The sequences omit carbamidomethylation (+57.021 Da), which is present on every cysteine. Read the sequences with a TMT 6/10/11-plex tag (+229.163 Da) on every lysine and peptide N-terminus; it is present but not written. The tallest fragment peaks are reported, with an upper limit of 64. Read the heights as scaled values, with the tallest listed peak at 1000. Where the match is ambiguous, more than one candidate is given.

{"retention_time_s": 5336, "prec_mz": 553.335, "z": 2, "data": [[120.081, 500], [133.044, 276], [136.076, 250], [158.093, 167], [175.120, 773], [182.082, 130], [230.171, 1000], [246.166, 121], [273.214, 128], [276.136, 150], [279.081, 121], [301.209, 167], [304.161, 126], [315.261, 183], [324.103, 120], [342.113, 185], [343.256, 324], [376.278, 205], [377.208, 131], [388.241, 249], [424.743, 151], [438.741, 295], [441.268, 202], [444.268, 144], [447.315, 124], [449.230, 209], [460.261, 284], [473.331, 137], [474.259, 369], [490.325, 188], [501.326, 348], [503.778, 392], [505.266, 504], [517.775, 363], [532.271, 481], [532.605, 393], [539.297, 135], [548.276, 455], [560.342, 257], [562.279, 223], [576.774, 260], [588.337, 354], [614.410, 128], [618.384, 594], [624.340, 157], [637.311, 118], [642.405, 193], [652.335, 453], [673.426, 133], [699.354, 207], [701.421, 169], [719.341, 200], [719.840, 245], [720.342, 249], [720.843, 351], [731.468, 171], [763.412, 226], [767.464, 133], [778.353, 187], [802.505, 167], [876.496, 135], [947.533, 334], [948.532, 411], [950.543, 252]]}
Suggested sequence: LFQIAER, probability 98%
Modifications: only the fixed ones
Formula: C48[13C]4H85N12[15N]O13
Matched intensity: 26%
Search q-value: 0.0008
Source protein: DUF1156 domain-containing protein (Dhaf_0638, B8FV57)
Location: 858-864
Neutral mass: 1104.655 Da
Order taken from the database: none
Labelled peaks: 120.081: imm(F), 158.093: y1-NH3, 175.120: y1, 230.171: whole tag, 304.161: y2, 315.261: a1, 343.256: b1, 490.325: b2, 618.384: b3, 731.468: b4, 763.412: y6, 802.505: b5

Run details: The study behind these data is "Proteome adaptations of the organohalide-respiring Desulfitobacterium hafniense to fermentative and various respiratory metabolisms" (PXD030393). This sample is of Desulfitobacterium hafniense DCB-2 origin. Sample conditions: strain: DCB-2; material: cells; extract: OFF-Gel peptide fraction; fraction: 06. Enzyme used for proteolysis: trypsin. Spectra were acquired by HCD fragmentation; the instrument was Orbitrap Fusion Lumos.